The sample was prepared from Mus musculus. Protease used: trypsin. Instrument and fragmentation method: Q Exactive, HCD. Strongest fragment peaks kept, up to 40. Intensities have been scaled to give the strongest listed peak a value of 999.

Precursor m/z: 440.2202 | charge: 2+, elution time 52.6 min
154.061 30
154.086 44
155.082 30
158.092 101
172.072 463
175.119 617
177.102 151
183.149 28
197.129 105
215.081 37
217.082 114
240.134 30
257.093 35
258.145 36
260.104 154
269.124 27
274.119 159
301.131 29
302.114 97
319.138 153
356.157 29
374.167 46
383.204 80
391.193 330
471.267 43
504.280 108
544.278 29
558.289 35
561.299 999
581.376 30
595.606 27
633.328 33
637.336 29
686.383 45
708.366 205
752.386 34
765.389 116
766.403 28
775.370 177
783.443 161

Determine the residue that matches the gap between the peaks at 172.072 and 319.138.
Peak-to-peak difference 147.066; matches phenylalanine (F), residue mass 147.068.

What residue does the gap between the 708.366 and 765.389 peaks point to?
A gap of 57.023 fits glycine (G), residue mass 57.021.

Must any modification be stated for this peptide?
None.

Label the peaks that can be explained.
175.119 -> y1, 391.193 -> y3, 504.280 -> y4, 561.299 -> y5, 708.366 -> y6, 765.389 -> y7, 172.072 -> b2, 319.138 -> b3, 158.092 -> y1-NH3, 374.167 -> y3-NH3, 544.278 -> y5-NH3, 154.061 -> b2-H2O, 301.131 -> b3-H2O, 302.114 -> b3-NH3, 217.082 -> int. SE, 240.134 -> int. GIS-H2O, 258.145 -> int. GIS

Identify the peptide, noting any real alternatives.
NGFGISER (99%)

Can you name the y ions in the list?
y1, y3, y4, y5, y6 and y7.

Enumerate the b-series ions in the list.
b2 and b3.